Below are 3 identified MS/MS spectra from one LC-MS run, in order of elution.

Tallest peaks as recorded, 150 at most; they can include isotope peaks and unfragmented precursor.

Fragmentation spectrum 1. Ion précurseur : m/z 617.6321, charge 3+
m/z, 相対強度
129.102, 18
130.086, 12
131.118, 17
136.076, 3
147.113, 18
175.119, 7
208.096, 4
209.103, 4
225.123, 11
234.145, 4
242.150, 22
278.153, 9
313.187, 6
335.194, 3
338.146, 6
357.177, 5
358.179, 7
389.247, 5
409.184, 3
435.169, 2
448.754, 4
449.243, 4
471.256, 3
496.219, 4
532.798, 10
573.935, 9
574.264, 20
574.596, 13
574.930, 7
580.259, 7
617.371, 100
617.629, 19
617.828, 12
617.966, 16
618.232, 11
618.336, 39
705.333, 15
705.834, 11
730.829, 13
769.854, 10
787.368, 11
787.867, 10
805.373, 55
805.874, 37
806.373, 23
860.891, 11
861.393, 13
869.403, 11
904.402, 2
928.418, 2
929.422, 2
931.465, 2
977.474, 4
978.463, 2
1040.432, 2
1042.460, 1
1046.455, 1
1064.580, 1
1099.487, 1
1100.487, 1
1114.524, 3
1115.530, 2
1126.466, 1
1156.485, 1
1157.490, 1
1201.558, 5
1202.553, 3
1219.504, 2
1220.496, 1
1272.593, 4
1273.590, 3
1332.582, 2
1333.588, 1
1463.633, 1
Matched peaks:
y_1 +K	147.113
y_2 +M	278.153
y_8	977.474
y_9 +H	1114.524
y_10 +S	1201.558
y_11 +A	1272.593
y_12^2+ +H	705.333
y_13^2+ +E	769.854
y_14^2+ +A	805.373
y_15^2+ +Q	869.403
b_2 +IQ	242.150
b_3 +A	313.187
b_13^2+	730.829
b_14^2+ +I	787.368
y_1-18	129.102
y_1-17	130.086
y_15-17^2+	860.891
b_2-17	225.123
p^3+	617.629
int(HA)	209.103
int(AEH)	338.146
int(AEHA)	409.184
p^3+ isotope	617.966
y_12^2+ isotope	705.834
b_14^2+ isotope	787.867
y_14^2+ isotope	805.874
y_14^2+ 2nd isotope	806.373
y_15-17^2+ isotope	861.393
y_9 isotope	1115.530
y_10 isotope	1202.553
y_11 isotope	1273.590
Best candidate: IQAEHASHGDREEIMK [confident]
PTMs: none
Source protein: Structural maintenance of chromosomes protein 6 (Smc6, Q924W5)
Protein's organism: Mus musculus
Neutral mass: 1849.874 Da

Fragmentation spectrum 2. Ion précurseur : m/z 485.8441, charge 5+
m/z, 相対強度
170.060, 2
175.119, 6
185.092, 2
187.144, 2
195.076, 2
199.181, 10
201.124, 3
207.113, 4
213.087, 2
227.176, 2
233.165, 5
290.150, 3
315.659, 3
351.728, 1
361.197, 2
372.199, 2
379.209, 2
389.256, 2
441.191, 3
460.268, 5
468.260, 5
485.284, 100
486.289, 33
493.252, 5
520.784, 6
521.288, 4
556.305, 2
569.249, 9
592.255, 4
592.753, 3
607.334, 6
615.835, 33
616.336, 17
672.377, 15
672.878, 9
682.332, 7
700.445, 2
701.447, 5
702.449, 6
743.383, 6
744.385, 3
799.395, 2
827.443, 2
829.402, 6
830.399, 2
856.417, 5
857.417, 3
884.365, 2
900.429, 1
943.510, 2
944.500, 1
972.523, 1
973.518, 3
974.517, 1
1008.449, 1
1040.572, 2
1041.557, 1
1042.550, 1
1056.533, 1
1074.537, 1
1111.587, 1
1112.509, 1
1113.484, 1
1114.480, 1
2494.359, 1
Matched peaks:
y_1 +R	175.119
y_3 +GF	379.209
y_4 +N	493.252
y_5^2+ +H	315.659
y_6^2+ +L	372.199
y_8 +SL	943.510
y_9 +P	1040.572
y_9^2+	520.784
y_10 +A	1111.587
y_10^2+	556.305
y_3-18	361.197
y_12-18^2+	672.377
b_10-18^2+	592.255
y_9^2+ isotope	521.288
b_10-18^2+ isotope	592.753
y_12-18^2+ isotope	672.878
Best candidate: QESFEAEKDHIAPSLLHNGFR [fairly confident]
PTMs: none
Neutral mass: 2424.184 Da
Probably mixed in: AAFLQYCR, 2+, precursor 486.24. Ions: b_3 290.150, y_3 441.191, y_4 569.249, y_5 682.332, y_6 829.402

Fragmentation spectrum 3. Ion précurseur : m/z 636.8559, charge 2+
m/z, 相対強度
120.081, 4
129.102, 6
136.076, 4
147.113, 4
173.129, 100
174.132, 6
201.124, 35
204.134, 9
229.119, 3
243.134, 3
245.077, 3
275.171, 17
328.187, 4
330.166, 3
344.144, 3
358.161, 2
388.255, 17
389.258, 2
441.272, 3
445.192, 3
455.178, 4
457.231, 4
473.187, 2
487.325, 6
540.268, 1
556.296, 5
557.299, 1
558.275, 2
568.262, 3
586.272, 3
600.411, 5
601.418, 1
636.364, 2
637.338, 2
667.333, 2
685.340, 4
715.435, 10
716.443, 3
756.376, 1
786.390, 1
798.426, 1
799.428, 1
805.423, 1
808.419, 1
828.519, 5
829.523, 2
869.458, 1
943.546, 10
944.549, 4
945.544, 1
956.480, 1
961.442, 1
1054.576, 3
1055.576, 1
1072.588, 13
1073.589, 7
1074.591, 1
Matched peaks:
y_1 +K	147.113
y_2 +G	204.134
y_3 +A	275.171
y_4 +I	388.255
y_5 +V	487.325
y_6 +L	600.411
y_7 +D	715.435
y_8 +L	828.519
y_9 +D	943.546
y_10 +E	1072.588
b_2 +SL	201.124
b_3 +E	330.166
b_4 +D	445.192
b_5 +L	558.275
b_7 +DL	786.390
y_1-18	129.102
y_10-18	1054.576
b_5-18	540.268
a_2	173.129
int(DL)	229.119
int(LE)	243.134
int(ED)	245.077
int(DLV)	328.187
int(DLD)	344.144
int(LED)	358.161
int(LDLV)	441.272
int(DLDL)	457.231
int(EDLD)	473.187
a_2 isotope	174.132
y_4 isotope	389.258
y_6 isotope	601.418
y_7 isotope	716.443
y_8 isotope	829.523
y_9 isotope	944.549
y_9 2nd isotope	945.544
y_10-18 isotope	1055.576
y_10 isotope	1073.589
y_10 2nd isotope	1074.591
Best candidate: SLEDLDLVIAGK [confident]
PTMs: none
Source protein: AT-rich interactive domain-containing protein 5B (Arid5b, Q8BM75)
Protein's organism: Mus musculus
Neutral mass: 1271.697 Da

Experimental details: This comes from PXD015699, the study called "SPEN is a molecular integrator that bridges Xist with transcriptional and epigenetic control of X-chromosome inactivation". The sample under study is from Mus musculus. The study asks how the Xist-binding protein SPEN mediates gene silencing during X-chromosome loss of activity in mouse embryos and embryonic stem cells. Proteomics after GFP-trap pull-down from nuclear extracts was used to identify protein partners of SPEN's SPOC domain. The sample: material: nuclear extract; extract: GFP-trap immunoprecipitate. Digest: trypsin. Instrument and fragmentation method: Q Exactive HF-X, HCD.